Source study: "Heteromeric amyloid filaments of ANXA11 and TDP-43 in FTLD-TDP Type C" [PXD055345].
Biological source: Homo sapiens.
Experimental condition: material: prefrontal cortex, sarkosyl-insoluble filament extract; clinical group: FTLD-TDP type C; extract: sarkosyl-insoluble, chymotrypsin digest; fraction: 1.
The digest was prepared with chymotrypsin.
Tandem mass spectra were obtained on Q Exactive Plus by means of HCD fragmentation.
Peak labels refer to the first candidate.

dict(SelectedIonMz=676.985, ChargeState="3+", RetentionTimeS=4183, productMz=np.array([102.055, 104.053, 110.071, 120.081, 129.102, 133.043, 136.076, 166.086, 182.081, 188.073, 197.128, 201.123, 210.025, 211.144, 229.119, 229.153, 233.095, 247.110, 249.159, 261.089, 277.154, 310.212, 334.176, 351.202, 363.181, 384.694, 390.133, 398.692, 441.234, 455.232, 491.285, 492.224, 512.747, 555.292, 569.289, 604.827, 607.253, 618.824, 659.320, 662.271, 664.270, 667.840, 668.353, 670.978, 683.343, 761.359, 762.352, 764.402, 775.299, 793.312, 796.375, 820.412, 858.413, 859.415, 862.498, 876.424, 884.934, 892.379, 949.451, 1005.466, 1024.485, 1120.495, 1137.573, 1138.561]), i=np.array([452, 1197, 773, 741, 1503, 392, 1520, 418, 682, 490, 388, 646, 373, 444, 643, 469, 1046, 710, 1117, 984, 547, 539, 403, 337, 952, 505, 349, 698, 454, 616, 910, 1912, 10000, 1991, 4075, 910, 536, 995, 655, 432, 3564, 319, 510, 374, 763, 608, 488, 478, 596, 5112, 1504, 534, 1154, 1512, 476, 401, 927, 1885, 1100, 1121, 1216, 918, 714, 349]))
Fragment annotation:
| m/z | ion |
|---|---|
| 363.181 | y_3 |
| 492.224 | y_4 |
| 607.253 | y_5 |
| 664.270 | y_6 |
| 793.312 | y_7 |
| 892.379 | y_8 |
| 1005.466 | y_9 |
| 1120.495 | y_10 |
| 820.412 | y_14²⁺ |
| 884.934 | y_15²⁺ |
| 949.451 | y_16²⁺ |
| 261.089 | b_2 |
| 390.133 | b_3 |
| 659.320 | b_5 |
| 796.375 | b_6 |
| 398.692 | b_6²⁺ |
| 455.232 | b_7²⁺ |
| 1024.485 | b_8 |
| 512.747 | b_8²⁺ |
| 1137.573 | b_9 |
| 569.289 | b_9²⁺ |
| 618.824 | b_10²⁺ |
| 683.343 | b_11²⁺ |
| 775.299 | y_7-H2O |
| 876.424 | y_15-NH3²⁺ |
| 233.095 | a_2 |
| 670.978 | p-H2O³⁺ |
| 201.123 | int(ID-CO) |
| 229.119 | int(ID) |
| 102.055 | imm E |
| 104.053 | imm M |
| 110.071 | imm H |
Peptide call: MEELRHIDLVEGDEGRM, secure, 99%
PTMs: none
Bonds covered: 13 of 16
Protein match: Hexokinase-1 (HK1, P19367)
Protein positions: 239-255
Species: Homo sapiens
Cleavage: one end was not made by the enzyme